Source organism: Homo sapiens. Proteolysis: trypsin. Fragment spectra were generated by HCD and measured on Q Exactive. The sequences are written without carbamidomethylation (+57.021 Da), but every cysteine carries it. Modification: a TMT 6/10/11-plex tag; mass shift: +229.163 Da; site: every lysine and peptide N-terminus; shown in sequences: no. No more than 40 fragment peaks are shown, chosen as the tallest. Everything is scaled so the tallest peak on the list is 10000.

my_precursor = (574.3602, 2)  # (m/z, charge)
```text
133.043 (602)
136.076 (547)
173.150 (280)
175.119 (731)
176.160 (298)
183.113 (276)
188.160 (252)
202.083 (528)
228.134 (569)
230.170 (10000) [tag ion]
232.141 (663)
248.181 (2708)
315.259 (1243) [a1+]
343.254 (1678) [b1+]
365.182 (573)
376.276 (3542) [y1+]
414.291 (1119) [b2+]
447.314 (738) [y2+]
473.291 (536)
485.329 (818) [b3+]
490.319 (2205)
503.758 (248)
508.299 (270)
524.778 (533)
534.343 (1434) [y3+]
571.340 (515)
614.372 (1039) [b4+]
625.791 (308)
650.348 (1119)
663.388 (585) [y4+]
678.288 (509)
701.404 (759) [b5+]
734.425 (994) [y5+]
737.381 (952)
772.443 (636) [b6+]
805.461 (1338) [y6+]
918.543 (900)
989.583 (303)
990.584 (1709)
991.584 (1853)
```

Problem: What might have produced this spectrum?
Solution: LAAESAK (high)

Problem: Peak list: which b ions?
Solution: b1, b2, b3, b4, b5 and b6.

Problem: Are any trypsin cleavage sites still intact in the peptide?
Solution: It has none.

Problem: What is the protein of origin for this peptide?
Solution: RNA-binding protein Nova-2 (NOVA2, Q9UNW9), residues 400 to 406.

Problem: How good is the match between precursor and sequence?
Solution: Calculation gives m/z 574.3580, hence an error of +3.9 ppm.